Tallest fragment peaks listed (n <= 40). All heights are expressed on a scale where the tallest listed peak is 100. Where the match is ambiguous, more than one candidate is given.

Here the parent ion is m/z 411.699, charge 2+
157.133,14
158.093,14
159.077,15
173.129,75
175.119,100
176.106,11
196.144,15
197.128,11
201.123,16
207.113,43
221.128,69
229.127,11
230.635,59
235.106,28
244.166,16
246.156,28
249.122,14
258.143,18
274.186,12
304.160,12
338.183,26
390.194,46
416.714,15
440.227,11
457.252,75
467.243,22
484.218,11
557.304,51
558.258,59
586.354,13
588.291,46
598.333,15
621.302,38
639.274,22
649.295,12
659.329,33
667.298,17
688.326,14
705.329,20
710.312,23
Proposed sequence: YAMPNAR, near certain, 98%
Mods: none
Calculated mass: 821.3854 Da
Bond coverage: 5 of 6
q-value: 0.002
Observed mass: 821.383 Da
Peak identities:
* 158.093 = y1-NH3
* 175.119 = y1
* 207.113 = a2
* 229.127 = y4^2+
* 235.106 = b2
* 246.156 = y2
* 440.227 = y4-NH3
* 457.252 = y4
* 588.291 = y5
* 659.329 = y6

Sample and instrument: This one is from Nicotiana benthamiana. Conditions of this sample: material: leaf. Peptides were produced with trypsin as the protease. The instrument was Q Exactive, and the fragmentation method was HCD.